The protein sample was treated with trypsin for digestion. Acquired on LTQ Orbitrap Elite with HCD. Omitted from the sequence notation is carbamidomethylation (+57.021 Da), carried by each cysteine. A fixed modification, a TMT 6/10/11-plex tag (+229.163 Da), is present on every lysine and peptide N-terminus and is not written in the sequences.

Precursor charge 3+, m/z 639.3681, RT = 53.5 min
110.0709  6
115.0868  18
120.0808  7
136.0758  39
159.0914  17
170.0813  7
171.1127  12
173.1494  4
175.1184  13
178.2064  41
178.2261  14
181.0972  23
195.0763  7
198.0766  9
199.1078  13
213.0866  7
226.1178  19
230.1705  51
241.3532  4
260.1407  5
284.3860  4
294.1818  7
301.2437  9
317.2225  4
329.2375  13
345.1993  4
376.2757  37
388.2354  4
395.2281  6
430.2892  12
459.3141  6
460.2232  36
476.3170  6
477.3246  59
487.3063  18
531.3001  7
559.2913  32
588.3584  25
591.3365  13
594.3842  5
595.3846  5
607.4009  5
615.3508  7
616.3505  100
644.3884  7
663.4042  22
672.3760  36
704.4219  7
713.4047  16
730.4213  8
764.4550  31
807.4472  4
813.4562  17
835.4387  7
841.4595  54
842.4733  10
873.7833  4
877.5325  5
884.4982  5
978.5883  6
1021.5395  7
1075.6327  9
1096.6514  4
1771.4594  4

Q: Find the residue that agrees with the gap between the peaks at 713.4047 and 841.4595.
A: They sit 128.0548 apart, and that matches glutamine (Q) (residue mass 128.0586).

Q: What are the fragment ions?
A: 159.09 (imm(W)), 171.11 (int PT-28), 181.10 (int PT-18), 199.11 (int PT), 226.12 (int PQ), 230.17 (tag ion), 301.24 (a1), 329.24 (b1), 376.28 (y1), 430.29 (b2), 459.31 (a3), 477.32 (y2), 487.31 (b3), 588.36 (a4), 616.35 (b4), 663.40 (y3), 713.40 (b5), 764.46 (y4), 841.46 (b6), 877.53 (y5), 978.59 (y6), 1021.54 (b8-18), 1075.63 (y7)

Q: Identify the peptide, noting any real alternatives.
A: VTGEPQPTITWTK [near certain, 99%]

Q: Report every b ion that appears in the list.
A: b1, b2, b3, b4, b5 and b6.

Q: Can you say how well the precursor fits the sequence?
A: Computed m/z 639.3680, giving +0.2 ppm error.

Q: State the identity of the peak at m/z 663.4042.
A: Identity of m/z 663.4042: y3 - the last 3 residues (WTK), charge 1+.

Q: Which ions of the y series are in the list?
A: y1, y2, y3, y4, y5, y6 and y7.